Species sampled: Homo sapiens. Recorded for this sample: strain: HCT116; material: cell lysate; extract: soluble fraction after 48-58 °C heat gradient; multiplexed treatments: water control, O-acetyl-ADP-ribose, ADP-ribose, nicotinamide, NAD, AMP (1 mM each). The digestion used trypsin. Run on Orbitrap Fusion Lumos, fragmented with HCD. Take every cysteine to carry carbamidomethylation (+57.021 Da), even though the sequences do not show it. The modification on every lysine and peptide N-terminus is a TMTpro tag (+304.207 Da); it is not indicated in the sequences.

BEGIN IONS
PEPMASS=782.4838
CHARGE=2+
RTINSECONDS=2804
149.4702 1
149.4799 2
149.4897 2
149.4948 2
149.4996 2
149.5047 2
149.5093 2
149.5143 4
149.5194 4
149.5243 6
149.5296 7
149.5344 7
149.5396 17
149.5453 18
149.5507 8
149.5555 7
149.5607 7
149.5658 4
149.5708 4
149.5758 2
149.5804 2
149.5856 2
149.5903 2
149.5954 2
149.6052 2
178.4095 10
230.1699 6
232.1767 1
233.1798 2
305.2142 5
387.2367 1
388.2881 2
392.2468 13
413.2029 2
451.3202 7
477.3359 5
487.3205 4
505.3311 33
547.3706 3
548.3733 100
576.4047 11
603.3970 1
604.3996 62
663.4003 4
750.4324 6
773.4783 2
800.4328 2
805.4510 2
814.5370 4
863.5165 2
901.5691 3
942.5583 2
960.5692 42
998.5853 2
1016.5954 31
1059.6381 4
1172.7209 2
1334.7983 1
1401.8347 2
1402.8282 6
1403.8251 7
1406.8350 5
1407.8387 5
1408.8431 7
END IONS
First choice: SLVPLSDPK (99%)
PTMs: only the fixed ones; Elemental formula: C59[13C]14H124N12[15N]4O20; Monoisotopic mass: 1562.9529 Da; Precursor mass error: +0.1 ppm; Matched intensity: 65%; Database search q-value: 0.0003; Protein match: Galactokinase (GALK1, P51570); Taxon: Homo sapiens; Neutral mass: 1562.953 Da; Termini: one end was not made by the enzyme
Fragment ions: y1 451.3202 | y2 548.3733 | y3 663.4003 | y4 750.4324 | y5 863.5165 | y6 960.5692 | y7 1059.6381 | y8 1172.7209 | b1 392.2468 | b2 505.3311 | b3 604.3996 | b5 814.5370 | b6 901.5691 | b7 1016.5954 | y6-H2O 942.5583 | b2-H2O 487.3205 | b7-H2O 998.5853 | a2 477.3359 | a3 576.4047 | precursor-H2O++ 773.4783 | internal PLSD 413.2029 | whole tag 305.2142